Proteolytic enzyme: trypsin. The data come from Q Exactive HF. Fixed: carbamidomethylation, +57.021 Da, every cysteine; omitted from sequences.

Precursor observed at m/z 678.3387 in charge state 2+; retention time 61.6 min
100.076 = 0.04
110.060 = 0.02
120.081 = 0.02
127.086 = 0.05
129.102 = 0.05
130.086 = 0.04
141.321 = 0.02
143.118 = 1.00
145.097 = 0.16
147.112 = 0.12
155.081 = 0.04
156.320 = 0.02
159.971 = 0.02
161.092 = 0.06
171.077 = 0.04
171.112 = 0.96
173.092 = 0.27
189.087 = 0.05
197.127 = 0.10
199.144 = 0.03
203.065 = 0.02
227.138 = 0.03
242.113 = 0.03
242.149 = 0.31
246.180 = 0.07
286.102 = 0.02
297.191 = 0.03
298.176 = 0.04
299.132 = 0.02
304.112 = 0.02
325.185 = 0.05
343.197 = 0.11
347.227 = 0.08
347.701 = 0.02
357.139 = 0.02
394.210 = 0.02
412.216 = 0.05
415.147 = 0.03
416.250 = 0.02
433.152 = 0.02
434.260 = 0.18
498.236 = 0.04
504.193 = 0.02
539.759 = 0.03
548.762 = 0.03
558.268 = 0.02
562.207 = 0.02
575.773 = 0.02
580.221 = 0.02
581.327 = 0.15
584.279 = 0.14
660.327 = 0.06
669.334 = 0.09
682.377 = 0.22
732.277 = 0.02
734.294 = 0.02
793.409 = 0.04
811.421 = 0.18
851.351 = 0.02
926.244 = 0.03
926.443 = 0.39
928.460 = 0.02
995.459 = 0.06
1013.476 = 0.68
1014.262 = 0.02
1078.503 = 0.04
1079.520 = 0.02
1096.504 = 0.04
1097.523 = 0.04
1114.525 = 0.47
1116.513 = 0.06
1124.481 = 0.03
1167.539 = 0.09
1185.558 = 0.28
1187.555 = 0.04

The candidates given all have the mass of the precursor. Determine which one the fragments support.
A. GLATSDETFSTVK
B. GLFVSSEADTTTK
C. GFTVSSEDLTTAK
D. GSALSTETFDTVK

A, peptide GLATSDETFSTVK.

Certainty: 99%
What each peak is: 147.112 [y1]; 246.180 [y2]; 347.227 [y3]; 434.260 [y4]; 581.327 [y5]; 682.377 [y6]; 811.421 [y7]; 926.443 [y8]; 1013.476 [y9]; 1114.525 [y10]; 1185.558 [y11]; 171.112 [b2]; 242.149 [b3]; 343.197 [b4]; 129.102 [y1-18]; 130.086 [y1-17]; 416.250 [y4-18]; 793.409 [y7-18]; 995.459 [y9-18]; 498.236 [y9-18(2+)]; 1096.504 [y10-18]; 548.762 [y10-18(2+)]; 1167.539 [y11-18]; 584.279 [y11-18(2+)]; 325.185 [b4-18]; 412.216 [b5-18]; 143.118 [a2]; 669.334 [parent-18(2+)]; 145.097 [int(AT-28)]; 155.081 [int(AT-18)]; 161.092 [int(TS-28)]; 171.077 [int(TS-18)]; 173.092 [int(AT)]; 189.087 [int(TS)]; 203.065 [int(SD)]; 286.102 [int(TSD-18)]; 304.112 [int(TSD)]; 433.152 [int(TSDE)]; 120.081 [F immonium]